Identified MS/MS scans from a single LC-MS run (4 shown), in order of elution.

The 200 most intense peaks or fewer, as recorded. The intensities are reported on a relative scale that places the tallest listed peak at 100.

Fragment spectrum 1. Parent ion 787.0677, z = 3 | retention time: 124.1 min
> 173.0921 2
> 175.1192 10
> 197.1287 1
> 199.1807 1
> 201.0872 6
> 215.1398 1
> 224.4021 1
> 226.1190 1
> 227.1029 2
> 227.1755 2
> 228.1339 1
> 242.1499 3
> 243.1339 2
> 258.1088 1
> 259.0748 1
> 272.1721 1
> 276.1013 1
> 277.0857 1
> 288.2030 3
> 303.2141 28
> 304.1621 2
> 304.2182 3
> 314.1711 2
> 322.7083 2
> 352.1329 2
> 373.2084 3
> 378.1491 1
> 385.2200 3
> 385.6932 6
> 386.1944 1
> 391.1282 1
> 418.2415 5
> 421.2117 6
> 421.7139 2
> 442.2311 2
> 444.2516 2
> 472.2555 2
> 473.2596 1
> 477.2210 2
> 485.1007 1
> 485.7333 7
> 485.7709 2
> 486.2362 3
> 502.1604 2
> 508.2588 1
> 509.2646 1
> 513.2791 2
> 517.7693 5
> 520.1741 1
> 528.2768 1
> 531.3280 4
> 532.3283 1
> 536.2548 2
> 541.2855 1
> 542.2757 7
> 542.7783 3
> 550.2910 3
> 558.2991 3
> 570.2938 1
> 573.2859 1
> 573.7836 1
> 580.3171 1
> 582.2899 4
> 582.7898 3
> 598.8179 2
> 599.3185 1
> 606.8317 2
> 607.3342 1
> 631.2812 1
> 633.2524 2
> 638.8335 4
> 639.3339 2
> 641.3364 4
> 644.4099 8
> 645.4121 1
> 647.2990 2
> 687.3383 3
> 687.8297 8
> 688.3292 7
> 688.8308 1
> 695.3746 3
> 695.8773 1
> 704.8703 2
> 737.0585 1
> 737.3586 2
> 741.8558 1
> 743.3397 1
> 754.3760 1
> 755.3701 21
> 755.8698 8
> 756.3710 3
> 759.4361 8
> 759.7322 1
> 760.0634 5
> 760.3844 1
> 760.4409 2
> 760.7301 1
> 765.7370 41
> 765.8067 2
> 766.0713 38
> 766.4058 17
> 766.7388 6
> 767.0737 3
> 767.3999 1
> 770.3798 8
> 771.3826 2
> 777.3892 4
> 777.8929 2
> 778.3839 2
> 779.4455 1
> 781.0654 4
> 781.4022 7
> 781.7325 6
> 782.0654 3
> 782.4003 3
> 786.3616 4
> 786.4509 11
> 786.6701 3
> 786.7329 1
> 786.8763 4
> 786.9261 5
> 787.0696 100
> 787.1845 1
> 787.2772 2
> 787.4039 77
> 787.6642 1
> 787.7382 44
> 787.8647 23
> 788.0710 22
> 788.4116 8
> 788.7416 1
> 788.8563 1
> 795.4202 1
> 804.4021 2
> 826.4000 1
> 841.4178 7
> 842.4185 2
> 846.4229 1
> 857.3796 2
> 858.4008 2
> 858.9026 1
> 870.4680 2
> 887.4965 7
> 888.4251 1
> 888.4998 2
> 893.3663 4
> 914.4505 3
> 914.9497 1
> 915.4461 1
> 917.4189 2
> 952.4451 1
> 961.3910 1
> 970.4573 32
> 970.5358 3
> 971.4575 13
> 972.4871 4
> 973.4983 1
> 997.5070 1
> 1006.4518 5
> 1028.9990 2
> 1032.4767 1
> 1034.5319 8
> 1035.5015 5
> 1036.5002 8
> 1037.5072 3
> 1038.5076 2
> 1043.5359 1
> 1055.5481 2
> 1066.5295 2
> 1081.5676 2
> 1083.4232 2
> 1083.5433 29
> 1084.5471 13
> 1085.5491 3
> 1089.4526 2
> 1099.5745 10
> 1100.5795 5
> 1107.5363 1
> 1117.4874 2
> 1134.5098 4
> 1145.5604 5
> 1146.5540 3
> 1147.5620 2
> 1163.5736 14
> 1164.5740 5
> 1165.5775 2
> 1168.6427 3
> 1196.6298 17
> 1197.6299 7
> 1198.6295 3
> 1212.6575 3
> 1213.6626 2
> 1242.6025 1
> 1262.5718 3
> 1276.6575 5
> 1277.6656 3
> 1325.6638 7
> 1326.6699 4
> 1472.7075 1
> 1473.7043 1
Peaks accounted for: 175.1192 y1; 303.2141 y2; 418.2415 y3; 531.3280 y4; 644.4099 y5; 322.7083 y5^2; 759.4361 y6; 887.4965 y7; 444.2516 y7^2; 1034.5319 y8; 517.7693 y8^2; 1163.5736 y9; 582.2899 y9^2; 1276.6575 y10; 638.8335 y10^2; 695.3746 y11^2; 795.4202 y13^2; 385.2200 b3; 513.2791 b4; 641.3364 b5; 770.3798 b6; 385.6932 b6^2; 841.4178 b7; 421.2117 b7^2; 970.4573 b8; 485.7333 b8^2; 1083.5433 b9; 542.2757 b9^2; 1196.6298 b10; 598.8179 b10^2; 1325.6638 b11; 1472.7075 b12; 858.4008 b14^2; 1028.9990 b17^2; 870.4680 y7-NH3; 970.5358 y8-CH4SO; 485.7709 y8-CH4SO^2; 1099.5745 y9-CH4SO; 1145.5604 y9-H2O; 550.2910 y9-CH4SO^2; 573.2859 y9-H2O^2; 1212.6575 y10-CH4SO; 606.8317 y10-CH4SO^2; 952.4451 b8-H2O; 477.2210 b8-NH3^2; 1055.5481 a9; 765.7370 precursor-CH4SO^3; 781.0654 precursor-H2O^3; 787.0696 precursor^3; 173.0921 internal EA-CO; 199.1807 internal LI-CO; 201.0872 internal EA; 215.1398 internal EL-CO; 227.1755 internal LI; 243.1339 internal EL; 258.1088 internal EQ; 259.0748 internal EM[Oxidation]-H2O; 276.1013 internal M[Oxidation]Q; 277.0857 internal EM[Oxidation]; 314.1711 internal AEL; 391.1282 internal M[Oxidation]QD; 520.1741 internal EM[Oxidation]QD; 304.2182 y2+i; 386.1944 b6^2+i; 421.7139 b7^2+i; 486.2362 b8^2+i; 532.3283 y4+i; 542.7783 b9^2+i; 573.7836 y9-H2O^2+i; 582.7898 y9^2+i; 599.3185 b10^2+i; 607.3342 y10-CH4SO^2+i; 639.3339 y10^2+i; 645.4121 y5+i; 695.8773 y11^2+i; 766.0713 precursor-CH4SO^3+i; 766.4058 precursor-CH4SO^3+2i; 766.7388 precursor-CH4SO^3+3i; 771.3826 b6+i; 781.4022 precursor-H2O^3+i; 781.7325 precursor-H2O^3+2i; 782.0654 precursor-H2O^3+3i; 787.4039 precursor^3+i; 787.7382 precursor^3+2i; 788.0710 precursor^3+3i; 842.4185 b7+i; 858.9026 b14^2+i; 888.4998 y7+i; 971.4575 b8+i; 1084.5471 b9+i; 1085.5491 b9+2i; 1100.5795 y9-CH4SO+i; 1146.5540 y9-H2O+i; 1147.5620 y9-H2O+2i; 1164.5740 y9+i; 1165.5775 y9+2i; 1197.6299 b10+i; 1198.6295 b10+2i; 1213.6626 y10-CH4SO+i; 1277.6656 y10+i; 1326.6699 b11+i; 1473.7043 b12+i
Shortlist:
- RVEQQEAELIEM[Oxidation]QDLLDKR 0.99

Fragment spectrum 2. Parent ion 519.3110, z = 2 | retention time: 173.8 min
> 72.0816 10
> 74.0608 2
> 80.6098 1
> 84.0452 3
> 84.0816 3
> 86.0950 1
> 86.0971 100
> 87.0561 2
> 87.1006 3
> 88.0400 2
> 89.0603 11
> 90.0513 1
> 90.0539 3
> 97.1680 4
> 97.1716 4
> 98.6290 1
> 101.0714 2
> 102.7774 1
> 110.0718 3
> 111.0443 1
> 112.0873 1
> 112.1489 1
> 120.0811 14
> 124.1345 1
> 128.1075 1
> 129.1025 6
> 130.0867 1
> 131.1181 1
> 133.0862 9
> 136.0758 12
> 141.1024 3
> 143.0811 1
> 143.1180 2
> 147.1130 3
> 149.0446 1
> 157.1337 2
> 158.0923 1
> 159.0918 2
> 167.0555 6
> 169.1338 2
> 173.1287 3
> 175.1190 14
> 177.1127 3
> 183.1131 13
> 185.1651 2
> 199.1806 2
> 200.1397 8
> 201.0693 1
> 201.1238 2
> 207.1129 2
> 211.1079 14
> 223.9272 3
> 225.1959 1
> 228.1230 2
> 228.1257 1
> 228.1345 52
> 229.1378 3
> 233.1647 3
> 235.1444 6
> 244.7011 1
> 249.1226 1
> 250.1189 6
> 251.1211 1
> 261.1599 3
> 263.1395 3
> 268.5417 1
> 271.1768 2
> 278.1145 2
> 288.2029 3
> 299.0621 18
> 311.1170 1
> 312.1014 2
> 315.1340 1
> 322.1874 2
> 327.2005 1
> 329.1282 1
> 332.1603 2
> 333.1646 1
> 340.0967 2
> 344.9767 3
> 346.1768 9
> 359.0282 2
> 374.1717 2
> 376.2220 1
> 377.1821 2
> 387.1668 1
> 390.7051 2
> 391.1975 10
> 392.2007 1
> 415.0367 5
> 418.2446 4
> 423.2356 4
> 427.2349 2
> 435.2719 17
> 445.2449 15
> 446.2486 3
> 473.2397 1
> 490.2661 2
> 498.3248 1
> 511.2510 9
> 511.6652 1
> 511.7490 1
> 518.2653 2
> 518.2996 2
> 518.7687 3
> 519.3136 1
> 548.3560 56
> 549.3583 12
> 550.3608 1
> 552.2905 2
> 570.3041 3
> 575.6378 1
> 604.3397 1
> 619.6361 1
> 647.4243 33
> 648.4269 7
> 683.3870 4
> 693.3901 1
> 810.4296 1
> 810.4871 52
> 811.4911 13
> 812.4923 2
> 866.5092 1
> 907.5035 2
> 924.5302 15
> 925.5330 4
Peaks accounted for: 175.1190 y1; 288.2029 y2; 435.2719 y3; 548.3560 y4; 647.4243 y5; 810.4871 y6; 924.5302 y7; 228.1345 b2; 391.1975 b3; 490.2661 b4; 158.0923 y1-NH3; 271.1768 y2-NH3; 418.2446 y3-NH3; 907.5035 y7-NH3; 211.1079 b2-NH3; 374.1717 b3-NH3; 473.2397 b4-NH3; 200.1397 a2; 519.3136 precursor^2; 233.1647 internal IF-CO; 235.1444 internal YV-CO; 250.1189 internal NY-CO; 261.1599 internal IF; 263.1395 internal YV; 278.1145 internal NY; 376.2220 internal YVI; 377.1821 internal NYV; 72.0816 Imm-V; 86.0971 Imm-L/I; 87.0561 Imm-N; 112.0873 Imm-R-NH3; 120.0811 Imm-F; 136.0758 Imm-Y; 87.1006 Imm-L/I+i; 229.1378 b2+i; 251.1211 internal NY-CO+i; 392.2007 b3+i; 549.3583 y4+i; 550.3608 y4+2i; 648.4269 y5+i; 811.4911 y6+i; 812.4923 y6+2i; 925.5330 y7+i
Shortlist:
- LNYVIFLR 0.99

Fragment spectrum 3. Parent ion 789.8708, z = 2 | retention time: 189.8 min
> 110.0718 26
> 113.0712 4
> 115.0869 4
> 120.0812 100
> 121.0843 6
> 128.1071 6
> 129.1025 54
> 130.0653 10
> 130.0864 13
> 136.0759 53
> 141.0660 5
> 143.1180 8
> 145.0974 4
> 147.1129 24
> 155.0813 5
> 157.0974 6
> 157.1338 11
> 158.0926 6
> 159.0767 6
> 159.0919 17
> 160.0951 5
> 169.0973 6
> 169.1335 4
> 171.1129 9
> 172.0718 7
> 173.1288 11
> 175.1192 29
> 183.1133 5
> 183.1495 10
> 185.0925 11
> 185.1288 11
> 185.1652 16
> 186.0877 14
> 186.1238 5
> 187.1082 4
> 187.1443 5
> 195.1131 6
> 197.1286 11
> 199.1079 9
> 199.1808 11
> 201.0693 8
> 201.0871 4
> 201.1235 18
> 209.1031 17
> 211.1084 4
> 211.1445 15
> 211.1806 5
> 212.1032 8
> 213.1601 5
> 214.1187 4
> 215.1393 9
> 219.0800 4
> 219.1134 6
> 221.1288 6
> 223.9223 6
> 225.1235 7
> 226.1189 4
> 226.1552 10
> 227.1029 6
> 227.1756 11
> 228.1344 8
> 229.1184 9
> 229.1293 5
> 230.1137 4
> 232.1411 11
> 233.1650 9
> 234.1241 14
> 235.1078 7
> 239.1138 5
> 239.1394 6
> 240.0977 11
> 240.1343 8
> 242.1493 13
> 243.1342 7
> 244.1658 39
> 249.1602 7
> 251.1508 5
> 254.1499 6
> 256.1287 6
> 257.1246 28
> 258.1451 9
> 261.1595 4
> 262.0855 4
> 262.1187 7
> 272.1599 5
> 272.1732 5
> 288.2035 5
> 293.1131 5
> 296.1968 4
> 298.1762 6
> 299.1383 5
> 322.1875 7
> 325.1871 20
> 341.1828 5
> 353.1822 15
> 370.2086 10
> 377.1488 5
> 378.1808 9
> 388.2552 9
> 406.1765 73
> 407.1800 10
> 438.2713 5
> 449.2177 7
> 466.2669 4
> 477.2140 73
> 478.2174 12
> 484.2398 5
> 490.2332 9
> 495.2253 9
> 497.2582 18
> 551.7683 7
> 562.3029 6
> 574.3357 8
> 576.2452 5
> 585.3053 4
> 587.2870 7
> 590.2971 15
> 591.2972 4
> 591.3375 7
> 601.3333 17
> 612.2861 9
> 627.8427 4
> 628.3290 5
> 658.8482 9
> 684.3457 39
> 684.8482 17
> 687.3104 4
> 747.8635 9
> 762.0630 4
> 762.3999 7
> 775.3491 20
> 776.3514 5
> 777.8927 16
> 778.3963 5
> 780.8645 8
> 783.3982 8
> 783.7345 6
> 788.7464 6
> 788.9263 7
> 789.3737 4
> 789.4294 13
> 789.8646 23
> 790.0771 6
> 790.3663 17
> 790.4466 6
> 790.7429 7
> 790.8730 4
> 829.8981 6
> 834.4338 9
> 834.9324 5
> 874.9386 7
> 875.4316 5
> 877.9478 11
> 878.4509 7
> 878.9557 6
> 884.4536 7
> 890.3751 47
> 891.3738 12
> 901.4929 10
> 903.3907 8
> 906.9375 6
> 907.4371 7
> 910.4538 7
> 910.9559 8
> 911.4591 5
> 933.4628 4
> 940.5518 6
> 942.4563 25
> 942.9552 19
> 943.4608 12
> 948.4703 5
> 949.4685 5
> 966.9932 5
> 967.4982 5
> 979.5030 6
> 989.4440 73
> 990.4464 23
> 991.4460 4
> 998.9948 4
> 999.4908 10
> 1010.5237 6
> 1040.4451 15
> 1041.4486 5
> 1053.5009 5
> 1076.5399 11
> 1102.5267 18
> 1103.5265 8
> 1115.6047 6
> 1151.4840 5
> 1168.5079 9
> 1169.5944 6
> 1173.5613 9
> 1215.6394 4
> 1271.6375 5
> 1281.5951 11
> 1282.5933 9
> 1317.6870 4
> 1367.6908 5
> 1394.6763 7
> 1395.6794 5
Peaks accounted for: 175.1192 y1; 232.1411 y2; 497.2582 y4; 612.2861 y5; 775.3491 y6; 890.3751 y7; 989.4440 y8; 495.2253 y8^2; 1102.5267 y9; 551.7683 y9^2; 1173.5613 y10; 587.2870 y10^2; 406.1765 b3; 477.2140 b4; 590.2971 b5; 158.0926 y1-NH3; 378.1808 a3; 449.2177 a4; 562.3029 a5; 780.8645 precursor-H2O^2; 157.1338 internal AI-CO; 185.1288 internal AI; 185.1652 internal IV-CO; 213.1601 internal IV; 219.1134 internal FA; 110.0718 Imm-H; 120.0812 Imm-F; 136.0759 Imm-Y; 121.0843 Imm-F+i; 407.1800 b3+i; 478.2174 b4+i; 591.2972 b5+i; 776.3514 y6+i; 891.3738 y7+i; 990.4464 y8+i; 991.4460 y8+2i; 1103.5265 y9+i
Shortlist:
- [Gln->pyro-Glu]-QFFAIVDYDQHGR 0.99
Probable co-eluting peptide: QGALIASAM[Oxidation]ILIQHTDQSC[Nethylmaleimide]PK/3 at m/z 789.40, with 147.1129 y1; 186.0877 b2; 244.1658 y2; 257.1246 b3; 370.2086 b4; 687.3104 y5; 903.3907 y7; 1040.4451 y8; 1168.5079 y9; 1281.5951 y10; 1394.6763 y11

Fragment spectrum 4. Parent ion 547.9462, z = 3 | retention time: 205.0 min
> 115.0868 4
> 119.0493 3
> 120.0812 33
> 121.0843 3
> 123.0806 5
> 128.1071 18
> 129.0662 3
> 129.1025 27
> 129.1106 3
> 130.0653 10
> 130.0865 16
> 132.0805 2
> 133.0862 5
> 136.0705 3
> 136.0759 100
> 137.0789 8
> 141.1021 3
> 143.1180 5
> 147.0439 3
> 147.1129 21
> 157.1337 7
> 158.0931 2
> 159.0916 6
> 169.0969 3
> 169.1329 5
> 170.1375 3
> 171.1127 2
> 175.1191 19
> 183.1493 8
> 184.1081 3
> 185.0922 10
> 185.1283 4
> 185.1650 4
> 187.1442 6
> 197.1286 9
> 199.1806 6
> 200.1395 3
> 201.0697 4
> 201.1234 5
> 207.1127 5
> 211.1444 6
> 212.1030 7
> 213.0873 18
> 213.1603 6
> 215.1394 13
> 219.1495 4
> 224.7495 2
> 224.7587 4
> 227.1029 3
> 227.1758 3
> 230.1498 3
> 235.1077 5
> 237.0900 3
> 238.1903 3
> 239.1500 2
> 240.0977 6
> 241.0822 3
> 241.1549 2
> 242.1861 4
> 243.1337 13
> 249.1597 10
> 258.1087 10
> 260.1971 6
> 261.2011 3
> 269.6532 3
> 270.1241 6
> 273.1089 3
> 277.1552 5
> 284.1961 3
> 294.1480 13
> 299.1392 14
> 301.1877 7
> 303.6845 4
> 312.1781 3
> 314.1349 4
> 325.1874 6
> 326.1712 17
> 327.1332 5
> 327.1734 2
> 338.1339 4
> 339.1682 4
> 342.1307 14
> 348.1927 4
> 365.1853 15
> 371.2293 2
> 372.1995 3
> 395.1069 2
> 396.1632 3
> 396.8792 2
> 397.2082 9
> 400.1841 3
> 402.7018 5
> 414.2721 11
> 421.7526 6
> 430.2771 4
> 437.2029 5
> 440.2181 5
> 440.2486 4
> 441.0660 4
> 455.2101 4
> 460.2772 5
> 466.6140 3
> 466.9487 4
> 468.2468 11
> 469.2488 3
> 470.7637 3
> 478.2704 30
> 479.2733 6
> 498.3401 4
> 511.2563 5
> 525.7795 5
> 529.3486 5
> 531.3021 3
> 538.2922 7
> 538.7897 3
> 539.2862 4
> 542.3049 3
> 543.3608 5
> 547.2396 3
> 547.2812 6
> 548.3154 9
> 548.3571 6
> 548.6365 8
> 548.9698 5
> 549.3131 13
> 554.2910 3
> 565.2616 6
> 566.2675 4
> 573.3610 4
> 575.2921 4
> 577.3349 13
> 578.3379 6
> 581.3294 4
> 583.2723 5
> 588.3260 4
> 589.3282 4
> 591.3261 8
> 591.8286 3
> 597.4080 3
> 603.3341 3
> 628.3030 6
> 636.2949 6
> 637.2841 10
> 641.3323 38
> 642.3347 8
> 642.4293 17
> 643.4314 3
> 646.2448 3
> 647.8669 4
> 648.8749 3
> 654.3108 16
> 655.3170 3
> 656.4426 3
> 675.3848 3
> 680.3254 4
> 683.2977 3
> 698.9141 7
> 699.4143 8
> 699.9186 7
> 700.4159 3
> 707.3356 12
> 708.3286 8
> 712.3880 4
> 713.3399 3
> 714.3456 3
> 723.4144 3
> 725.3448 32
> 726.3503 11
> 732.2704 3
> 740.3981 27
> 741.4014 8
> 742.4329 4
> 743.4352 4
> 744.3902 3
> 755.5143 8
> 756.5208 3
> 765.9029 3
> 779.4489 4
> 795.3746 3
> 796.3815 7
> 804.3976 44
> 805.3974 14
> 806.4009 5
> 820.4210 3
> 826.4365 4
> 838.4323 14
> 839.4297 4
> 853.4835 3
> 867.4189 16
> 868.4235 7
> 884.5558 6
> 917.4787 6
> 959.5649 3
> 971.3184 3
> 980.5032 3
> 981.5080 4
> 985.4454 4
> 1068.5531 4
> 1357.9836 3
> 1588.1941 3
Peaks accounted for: 147.1129 y1; 294.1480 y2; 365.1853 y3; 478.2704 y4; 641.3323 y5; 804.3976 y6; 402.7018 y6^2; 917.4787 y7; 258.1087 b2; 468.2468 b4; 583.2723 b5; 654.3108 b6; 725.3448 b7; 838.4323 b8; 129.1025 y1-H2O; 130.0865 y1-NH3; 230.1498 y2-CH4SO; 301.1877 y3-CH4SO; 414.2721 y4-CH4SO; 577.3349 y5-CH4SO; 740.3981 y6-CH4SO; 853.4835 y7-CH4SO; 240.0977 b2-H2O; 241.0822 b2-NH3; 338.1339 b3-NH3; 565.2616 b5-H2O; 636.2949 b6-H2O; 637.2841 b6-NH3; 707.3356 b7-H2O; 820.4210 b8-H2O; 440.2486 a4; 157.1337 internal AI-CO; 183.1493 internal PL-CO; 185.1283 internal AI; 211.1444 internal PL; 227.1029 internal EP; 249.1597 internal IY-CO; 277.1552 internal IY; 299.1392 internal YY-CO; 326.1712 internal PLD; 327.1332 internal YY; 348.1927 internal AIY; 397.2082 internal PLDA; 440.2181 internal IYY; 511.2563 internal AIYY; 581.3294 internal PLDAAI; 136.0759 Imm-Y; 137.0789 Imm-Y+i; 327.1734 internal PLD+i; 469.2488 b4+i; 479.2733 y4+i; 566.2675 b5-H2O+i; 578.3379 y5-CH4SO+i; 642.3347 y5+i; 655.3170 b6+i; 726.3503 b7+i; 741.4014 y6-CH4SO+i; 805.3974 y6+i; 806.4009 y6+2i; 839.4297 b8+i
Shortlist:
- QEPLDAAIYYLAM[Oxidation]K 0.99

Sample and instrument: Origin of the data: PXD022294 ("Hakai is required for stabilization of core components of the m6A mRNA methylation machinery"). The sample is from Drosophila melanogaster. Cleavage enzyme: trypsin. Setup: Q Exactive Plus, HCD.